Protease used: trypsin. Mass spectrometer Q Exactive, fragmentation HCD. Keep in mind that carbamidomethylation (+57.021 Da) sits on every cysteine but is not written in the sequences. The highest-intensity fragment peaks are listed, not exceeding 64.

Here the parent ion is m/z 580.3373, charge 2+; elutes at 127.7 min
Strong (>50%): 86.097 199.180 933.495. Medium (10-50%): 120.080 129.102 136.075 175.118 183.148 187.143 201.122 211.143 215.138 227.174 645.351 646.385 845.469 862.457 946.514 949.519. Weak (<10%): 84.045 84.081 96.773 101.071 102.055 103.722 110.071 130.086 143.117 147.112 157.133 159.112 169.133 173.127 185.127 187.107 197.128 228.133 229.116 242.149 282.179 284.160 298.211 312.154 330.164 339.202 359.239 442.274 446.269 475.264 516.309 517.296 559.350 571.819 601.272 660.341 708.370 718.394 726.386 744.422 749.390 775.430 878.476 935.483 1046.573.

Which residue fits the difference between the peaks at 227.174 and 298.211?
Between the peaks lies a gap of 71.037, matching alanine (A), for which the residue mass is 71.037.

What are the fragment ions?
y1: 175.12
y3: 359.24
y4: 446.27
y5: 559.35
y6: 646.39
y7: 775.43
y8: 862.46
y9: 933.50
y10: 1046.57
b2: 227.17
b3: 298.21
a2: 199.18
p-NH3 2+: 571.82
IA-CO internal: 157.13
SI-CO internal: 173.13
IA internal: 185.13
SI internal: 201.12
ESI-H2O internal: 312.15
ESI internal: 330.16
imm E-H2O: 84.05
imm L/I: 86.10
imm E: 102.06

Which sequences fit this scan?
IIASESISAIR - high